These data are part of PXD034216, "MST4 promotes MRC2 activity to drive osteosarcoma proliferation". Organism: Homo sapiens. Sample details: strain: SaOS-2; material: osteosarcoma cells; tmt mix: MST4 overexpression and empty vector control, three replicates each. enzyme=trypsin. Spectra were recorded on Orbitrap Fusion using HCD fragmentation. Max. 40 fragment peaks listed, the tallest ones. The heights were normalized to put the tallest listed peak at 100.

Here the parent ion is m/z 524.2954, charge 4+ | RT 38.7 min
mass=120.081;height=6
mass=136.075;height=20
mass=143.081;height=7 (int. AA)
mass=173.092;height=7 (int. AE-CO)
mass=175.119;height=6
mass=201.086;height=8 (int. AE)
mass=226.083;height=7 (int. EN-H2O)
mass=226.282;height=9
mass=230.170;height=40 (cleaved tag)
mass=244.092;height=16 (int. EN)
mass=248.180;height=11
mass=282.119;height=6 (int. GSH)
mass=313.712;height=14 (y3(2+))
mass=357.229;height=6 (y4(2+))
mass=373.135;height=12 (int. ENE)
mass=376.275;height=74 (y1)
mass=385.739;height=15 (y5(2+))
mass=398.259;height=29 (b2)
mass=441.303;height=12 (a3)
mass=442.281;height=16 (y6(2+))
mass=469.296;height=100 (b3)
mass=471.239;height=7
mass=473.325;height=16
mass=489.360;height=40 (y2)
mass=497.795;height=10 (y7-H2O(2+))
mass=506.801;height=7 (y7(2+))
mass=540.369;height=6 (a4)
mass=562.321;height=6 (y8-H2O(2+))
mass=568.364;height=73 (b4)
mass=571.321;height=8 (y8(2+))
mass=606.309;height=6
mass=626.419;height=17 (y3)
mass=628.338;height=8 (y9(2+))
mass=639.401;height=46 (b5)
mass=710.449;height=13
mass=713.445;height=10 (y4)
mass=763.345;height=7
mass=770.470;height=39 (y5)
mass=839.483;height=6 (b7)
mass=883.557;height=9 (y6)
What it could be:
* (tmt)-PAAVAAENEEIGSHIK(tmt) (99%)
Mass error: +0.1 ppm
Intensity explained: 87%
Bond coverage: 13 of 15
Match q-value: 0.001
Measured neutral mass: 2093.152 Da
Order taken from the database: P1-A2, A6-E7